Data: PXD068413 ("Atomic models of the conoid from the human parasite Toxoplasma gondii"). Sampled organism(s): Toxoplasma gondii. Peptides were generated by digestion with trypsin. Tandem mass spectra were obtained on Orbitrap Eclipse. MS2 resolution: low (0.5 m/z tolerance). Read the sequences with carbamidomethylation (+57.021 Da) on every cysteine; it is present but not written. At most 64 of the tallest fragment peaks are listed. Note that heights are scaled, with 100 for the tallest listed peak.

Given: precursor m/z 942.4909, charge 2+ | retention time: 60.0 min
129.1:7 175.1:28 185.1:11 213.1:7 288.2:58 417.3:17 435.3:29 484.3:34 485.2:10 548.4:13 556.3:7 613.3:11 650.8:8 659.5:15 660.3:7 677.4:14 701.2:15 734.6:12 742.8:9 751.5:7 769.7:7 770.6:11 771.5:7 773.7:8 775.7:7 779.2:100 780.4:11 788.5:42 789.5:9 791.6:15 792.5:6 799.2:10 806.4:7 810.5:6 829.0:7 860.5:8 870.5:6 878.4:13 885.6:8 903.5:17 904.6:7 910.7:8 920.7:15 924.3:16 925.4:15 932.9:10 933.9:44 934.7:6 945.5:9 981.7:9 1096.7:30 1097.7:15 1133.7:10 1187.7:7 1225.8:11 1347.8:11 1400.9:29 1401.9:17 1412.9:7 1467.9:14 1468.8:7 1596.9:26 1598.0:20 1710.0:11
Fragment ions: 175.1 [y1], 185.1 [a2], 213.1 [b2], 288.2 [y2], 417.3 [y3], 484.3 [b4], 485.2 [b4 iso1], 659.5 [y5], 660.3 [y5 iso1], 701.2 [y12²⁺], 734.6 [b7-NH3 or b13²⁺], 751.5 [b7], 779.2 [y13²⁺], 788.5 [y6], 789.5 [y6 iso1], 799.2 [b14²⁺], 885.6 [y7-H2O], 903.5 [y7], 904.6 [y7 iso1], 933.9 [parent-H2O²⁺], 981.7 [b9], 1096.7 [b10], 1097.7 [b10 iso1], 1133.7 [y9], 1225.8 [b11], 1400.9 [y12], 1401.9 [y12 iso1], 1467.9 [b13], 1468.8 [b13 iso1], 1596.9 [b14], 1598.0 [b14 iso1], 1710.0 [b15]
Proposed peptide: LVDRPGLTEDEIEEIR
ID confidence: confident
Monoisotopic mass: 1882.9636 Da
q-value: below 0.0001
Taxon: Toxoplasma gondii